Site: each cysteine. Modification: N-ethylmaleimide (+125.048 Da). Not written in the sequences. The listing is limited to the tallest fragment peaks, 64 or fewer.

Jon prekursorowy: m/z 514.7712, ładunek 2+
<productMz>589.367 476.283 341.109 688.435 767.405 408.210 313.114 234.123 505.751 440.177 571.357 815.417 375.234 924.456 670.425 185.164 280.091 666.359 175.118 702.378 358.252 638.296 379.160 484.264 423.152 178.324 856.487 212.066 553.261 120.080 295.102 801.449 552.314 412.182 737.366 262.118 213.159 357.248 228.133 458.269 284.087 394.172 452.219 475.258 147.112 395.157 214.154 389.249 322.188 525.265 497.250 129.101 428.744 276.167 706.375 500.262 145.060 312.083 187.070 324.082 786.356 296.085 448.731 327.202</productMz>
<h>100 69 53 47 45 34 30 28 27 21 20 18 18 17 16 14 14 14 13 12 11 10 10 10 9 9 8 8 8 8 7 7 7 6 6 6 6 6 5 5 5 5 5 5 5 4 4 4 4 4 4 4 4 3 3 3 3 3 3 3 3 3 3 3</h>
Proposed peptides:
1. GDGE[Dehydrated]VLTSLR - 0.60
2. GD[Dehydrated]GEVLTSLR - 0.25
Localization is not certain.
Observed mass: 1027.528 Da
Peak identities (top candidate): 145.060 a2, 175.118 y1, 185.164 int. VL-CO, 212.066 b3-H2O, 213.159 int. VL, 284.087 int. DGE[Dehydrated], 313.114 a4, 341.109 b4, 375.234 y3, 412.182 a5, 428.744 y8(2+), 440.177 b5, 458.269 y4-H2O, 476.283 y4, 525.265 a6, 553.261 b6, 571.357 y5-H2O, 589.367 y5, 670.425 y6-H2O, 688.435 y6, 856.487 y8

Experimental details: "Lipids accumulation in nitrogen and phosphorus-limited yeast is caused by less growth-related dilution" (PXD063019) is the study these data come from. Organisms in this study: Yarrowia lipolytica and Rhodotorula toruloides. The proteins were cleaved with trypsin. Spectra were acquired by HCD fragmentation.